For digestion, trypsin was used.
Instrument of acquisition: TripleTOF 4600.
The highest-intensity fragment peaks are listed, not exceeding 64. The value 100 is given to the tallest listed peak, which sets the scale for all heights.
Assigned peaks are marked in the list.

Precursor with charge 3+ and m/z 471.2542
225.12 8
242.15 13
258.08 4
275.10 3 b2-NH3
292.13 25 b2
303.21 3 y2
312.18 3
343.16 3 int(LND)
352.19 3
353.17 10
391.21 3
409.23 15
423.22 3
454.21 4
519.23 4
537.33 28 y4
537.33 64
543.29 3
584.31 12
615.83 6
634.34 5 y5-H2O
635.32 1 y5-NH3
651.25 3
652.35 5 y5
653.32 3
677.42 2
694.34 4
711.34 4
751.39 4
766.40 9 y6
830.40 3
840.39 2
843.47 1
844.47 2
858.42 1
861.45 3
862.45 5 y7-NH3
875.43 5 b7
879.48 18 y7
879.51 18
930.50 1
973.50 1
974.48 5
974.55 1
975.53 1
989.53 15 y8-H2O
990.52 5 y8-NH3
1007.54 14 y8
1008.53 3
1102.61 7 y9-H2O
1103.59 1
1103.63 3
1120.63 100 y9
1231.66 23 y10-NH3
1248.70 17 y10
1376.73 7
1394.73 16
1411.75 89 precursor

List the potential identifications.
* YQLQLNDPHRK, probability 99%

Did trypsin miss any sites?
The peptide has 1, after R10.

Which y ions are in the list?
y2, y4, y5, y6, y7, y8, y9 and y10.

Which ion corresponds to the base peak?
mz=1120.63; ion=y9; description=the last 9 residues (LQLNDPHRK), charge 1+